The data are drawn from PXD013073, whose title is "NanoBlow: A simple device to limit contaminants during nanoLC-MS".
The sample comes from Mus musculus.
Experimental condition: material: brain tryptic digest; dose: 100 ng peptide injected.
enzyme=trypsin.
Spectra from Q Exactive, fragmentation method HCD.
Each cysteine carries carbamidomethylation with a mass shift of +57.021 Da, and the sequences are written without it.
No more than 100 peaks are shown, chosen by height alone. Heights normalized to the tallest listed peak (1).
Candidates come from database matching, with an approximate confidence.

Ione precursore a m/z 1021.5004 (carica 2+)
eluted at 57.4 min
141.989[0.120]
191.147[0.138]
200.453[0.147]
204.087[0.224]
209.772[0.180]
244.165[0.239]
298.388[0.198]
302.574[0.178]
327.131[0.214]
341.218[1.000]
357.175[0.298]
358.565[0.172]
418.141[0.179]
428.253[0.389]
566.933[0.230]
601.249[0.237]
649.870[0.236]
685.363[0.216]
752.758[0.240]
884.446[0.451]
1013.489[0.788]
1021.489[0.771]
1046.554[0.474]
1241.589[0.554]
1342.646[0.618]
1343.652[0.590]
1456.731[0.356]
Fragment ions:
  341.218 y3
  1013.489 y9
  1342.646 y12
  1343.652 y12+i
  1241.589 y11
  884.446 y8
  428.253 y4
  357.175 b3
  244.165 y2
Potential peptides:
#1 LNETELTDLEAQQESPPK, 0.99
Modifications: none; Theoretical neutral mass: 2040.9851 Da; Source protein: Zinc transporter ZIP10 (Slc39a10, Q6P5F6); Position in protein: 579-596